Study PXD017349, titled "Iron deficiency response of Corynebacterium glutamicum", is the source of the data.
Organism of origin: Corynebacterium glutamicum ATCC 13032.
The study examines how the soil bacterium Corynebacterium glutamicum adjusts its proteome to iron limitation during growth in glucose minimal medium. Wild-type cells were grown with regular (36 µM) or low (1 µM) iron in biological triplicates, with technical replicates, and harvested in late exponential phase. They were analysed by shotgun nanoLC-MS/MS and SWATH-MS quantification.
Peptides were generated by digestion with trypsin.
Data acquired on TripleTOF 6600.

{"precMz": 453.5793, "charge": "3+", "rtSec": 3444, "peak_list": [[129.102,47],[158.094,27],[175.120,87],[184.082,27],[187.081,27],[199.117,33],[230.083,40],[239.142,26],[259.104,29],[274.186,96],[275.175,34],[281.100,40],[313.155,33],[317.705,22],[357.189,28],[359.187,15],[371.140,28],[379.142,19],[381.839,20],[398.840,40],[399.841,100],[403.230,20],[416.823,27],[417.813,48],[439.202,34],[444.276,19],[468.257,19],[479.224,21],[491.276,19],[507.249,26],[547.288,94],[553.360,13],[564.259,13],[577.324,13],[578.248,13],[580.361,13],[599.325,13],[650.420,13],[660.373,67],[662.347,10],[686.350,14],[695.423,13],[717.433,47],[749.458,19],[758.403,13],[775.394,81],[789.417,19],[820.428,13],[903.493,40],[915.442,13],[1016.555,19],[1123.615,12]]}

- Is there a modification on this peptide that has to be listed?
  Negative.

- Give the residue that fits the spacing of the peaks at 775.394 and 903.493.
  The residue matching the gap of 128.099 is lysine (K), residue mass 128.095.

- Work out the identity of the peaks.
  175.120: y1 +R | 274.186: y2 +V | 403.230: y3 +E | 547.288: y5 +GS | 660.373: y6 +L | 775.394: y7 +D | 903.493: y8 +K | 1016.555: y9 +I | 158.094: y1-NH3

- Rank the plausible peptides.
  NDLIKDLGSEVR
Certainty: 99%